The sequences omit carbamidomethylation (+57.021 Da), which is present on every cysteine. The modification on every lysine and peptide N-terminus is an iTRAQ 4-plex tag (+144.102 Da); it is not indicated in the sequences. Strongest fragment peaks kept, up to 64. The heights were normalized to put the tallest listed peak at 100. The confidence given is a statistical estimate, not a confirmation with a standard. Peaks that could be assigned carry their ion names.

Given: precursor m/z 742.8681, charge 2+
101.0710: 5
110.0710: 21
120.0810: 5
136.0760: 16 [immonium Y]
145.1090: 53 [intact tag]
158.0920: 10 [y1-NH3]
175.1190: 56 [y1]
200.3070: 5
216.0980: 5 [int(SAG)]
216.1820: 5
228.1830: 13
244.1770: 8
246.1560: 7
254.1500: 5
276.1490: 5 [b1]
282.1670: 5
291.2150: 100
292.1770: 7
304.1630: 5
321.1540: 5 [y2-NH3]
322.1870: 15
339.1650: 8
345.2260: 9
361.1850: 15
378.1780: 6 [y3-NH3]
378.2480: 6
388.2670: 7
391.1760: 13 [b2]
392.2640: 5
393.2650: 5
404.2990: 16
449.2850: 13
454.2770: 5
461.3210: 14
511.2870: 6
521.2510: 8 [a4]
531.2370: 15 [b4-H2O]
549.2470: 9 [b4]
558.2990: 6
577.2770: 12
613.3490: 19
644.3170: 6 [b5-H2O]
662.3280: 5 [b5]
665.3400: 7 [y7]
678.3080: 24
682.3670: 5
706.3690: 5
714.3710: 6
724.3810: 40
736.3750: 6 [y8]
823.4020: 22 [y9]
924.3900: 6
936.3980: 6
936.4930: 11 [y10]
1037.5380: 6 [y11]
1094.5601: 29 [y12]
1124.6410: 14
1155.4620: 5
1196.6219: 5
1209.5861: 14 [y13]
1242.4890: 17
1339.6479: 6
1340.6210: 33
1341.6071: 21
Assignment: MN(deam)GTLSAGAAAGYR
Conf.: confident, 99%
Mods: deamidation on N2 | Monoisotopic mass: 1483.7211 Da | Precursor error: +0.4 ppm | Explained intensity: 36% | Backbone bonds with an ion: 8 of 13 | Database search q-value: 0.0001 | Residues the ladder does not order: G8-Y13

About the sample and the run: Source organism: Mus musculus. Sample details: material: sperm; itraq mix: Cmtm4 knockout and wild type. The sample was digested using trypsin. Data were collected on Q Exactive.